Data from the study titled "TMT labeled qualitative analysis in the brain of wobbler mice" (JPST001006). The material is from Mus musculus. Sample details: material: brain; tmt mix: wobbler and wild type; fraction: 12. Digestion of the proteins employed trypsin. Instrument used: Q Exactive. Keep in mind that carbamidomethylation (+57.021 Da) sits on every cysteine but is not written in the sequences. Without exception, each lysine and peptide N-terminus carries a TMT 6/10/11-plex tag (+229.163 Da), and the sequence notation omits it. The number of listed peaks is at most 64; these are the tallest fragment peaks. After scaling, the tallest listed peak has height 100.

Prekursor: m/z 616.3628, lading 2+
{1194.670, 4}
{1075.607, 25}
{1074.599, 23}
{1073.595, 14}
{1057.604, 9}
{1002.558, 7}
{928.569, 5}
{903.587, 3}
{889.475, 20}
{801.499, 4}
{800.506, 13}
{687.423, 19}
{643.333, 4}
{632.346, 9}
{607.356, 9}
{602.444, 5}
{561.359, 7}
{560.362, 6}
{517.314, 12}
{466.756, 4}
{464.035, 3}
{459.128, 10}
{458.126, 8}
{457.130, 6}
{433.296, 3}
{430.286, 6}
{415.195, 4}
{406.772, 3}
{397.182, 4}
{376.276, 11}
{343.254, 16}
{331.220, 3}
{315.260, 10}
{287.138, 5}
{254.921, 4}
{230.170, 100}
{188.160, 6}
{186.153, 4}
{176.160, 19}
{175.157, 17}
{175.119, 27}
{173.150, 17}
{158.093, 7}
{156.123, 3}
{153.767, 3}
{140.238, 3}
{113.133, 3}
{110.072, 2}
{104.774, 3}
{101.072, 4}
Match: LSSIGIQER
Confidence: almost certain, 99%
PTMs: only the fixed ones
Intensity explained: 51%
Bond coverage: 7 of 8
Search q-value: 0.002
Source protein: Isoform 2 of Disks large-associated protein 4 (Dlgap4, B1AZP2-2)
Protein positions: 664-672
Taxon: Mus musculus
Measured neutral mass: 1230.711 Da
Residues the ladder does not order: I4-G5
Ions assigned: 101.072 (Q immonium); 158.093 (y1-NH3); 175.119 (y1); 230.170 (tag ion); 287.138 (y2-NH3); 315.260 (a1); 343.254 (b1); 415.195 (y3-NH3); 430.286 (b2); 517.314 (b3); 607.356 (precursor-H2O 2+); 687.423 (b5); 800.506 (b6); 889.475 (y8); 928.569 (b7); 1057.604 (b8)